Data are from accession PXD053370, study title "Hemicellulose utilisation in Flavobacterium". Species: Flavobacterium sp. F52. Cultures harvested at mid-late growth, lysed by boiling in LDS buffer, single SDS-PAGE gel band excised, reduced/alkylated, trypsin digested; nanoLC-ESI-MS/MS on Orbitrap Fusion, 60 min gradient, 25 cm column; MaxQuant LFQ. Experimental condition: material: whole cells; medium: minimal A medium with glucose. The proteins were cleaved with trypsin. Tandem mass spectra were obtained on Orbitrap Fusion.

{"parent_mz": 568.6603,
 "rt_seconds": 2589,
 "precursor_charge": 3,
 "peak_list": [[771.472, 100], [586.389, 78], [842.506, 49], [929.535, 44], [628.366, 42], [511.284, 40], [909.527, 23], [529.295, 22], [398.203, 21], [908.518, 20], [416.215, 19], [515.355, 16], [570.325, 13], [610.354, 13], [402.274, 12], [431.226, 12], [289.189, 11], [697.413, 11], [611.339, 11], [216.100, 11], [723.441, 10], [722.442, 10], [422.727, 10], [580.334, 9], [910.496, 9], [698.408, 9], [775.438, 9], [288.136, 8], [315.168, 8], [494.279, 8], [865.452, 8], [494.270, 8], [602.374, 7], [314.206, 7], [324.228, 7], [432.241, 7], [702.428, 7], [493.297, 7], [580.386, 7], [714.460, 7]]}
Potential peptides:
- TNVTLVFSAGQALLAAK [very high]
Formula: C77H130N20O23; Calculated monoisotopic mass: 1702.9618 Da; Intensity explained: 73%; Bonds covered: 13 of 16; Neutral mass: 1702.959 Da; Stretches of unproven order: T1-N2, A15-K17
Annotated peaks:
- 289.189: y3
- 402.274: y4
- 515.355: y5
- 586.389: y6
- 714.460: y7
- 771.472: y8
- 842.506: y9
- 929.535: y10
- 216.100: b2
- 315.168: b3
- 416.215: b4
- 529.295: b5
- 628.366: b6
- 775.438: b7
- 697.413: y7-NH3
- 398.203: b4-H2O
- 511.284: b5-H2O
- 610.354: b6-H2O
- 611.339: b6-NH3
- 314.206: internal VTL